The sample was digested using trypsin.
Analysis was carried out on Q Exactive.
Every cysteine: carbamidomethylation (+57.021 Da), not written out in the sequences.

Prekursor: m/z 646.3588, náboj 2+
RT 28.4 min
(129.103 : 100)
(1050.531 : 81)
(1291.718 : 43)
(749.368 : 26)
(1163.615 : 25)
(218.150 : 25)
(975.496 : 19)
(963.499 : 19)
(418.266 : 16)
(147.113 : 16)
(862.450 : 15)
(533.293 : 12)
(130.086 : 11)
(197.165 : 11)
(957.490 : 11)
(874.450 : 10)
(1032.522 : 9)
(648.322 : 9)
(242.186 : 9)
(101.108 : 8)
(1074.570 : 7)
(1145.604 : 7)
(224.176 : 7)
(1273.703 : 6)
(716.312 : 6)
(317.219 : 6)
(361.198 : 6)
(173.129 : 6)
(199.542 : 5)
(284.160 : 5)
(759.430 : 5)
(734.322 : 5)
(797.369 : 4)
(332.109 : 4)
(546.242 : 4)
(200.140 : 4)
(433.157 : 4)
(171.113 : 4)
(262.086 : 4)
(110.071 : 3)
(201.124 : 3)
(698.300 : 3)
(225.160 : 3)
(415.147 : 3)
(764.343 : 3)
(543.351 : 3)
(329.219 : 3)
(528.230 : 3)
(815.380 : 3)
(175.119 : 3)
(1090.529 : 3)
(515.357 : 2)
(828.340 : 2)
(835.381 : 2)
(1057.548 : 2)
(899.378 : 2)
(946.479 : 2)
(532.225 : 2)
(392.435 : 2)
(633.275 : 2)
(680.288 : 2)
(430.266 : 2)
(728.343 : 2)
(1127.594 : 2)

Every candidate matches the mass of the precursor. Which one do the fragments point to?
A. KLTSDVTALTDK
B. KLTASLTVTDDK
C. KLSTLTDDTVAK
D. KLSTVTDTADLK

C
Matches among the b and y ions: 7 for A, 5 for B, 20 for C and 10 for D.

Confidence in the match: 0.99
Ion assignments: 101.108 a1 | 129.103 y1-H2O | 130.086 y1-NH3 | 147.113 y1 | 171.113 internal-VA | 200.140 y2-H2O | 201.124 y2-NH3 | 218.150 y2 | 224.176 b2-H2O | 225.160 b2-NH3 | 242.186 b2 | 317.219 y3 | 329.219 b3 | 332.109 internal-TDD | 418.266 y4 | 430.266 b4 | 433.157 internal-TDDT | 515.357 a5 | 533.293 y5 | 543.351 b5 | 648.322 y6 | 749.368 y7 | 759.430 b7 | 862.450 y8 | 874.450 b8 | 946.479 y9-NH3 | 957.490 b9-H2O | 963.499 y9 | 975.496 b9 | 1032.522 y10-H2O | 1050.531 y10 | 1057.548 b10-NH3 | 1074.570 b10 | 1127.594 b11-H2O | 1145.604 b11 | 1163.615 y11 | 1291.718 prec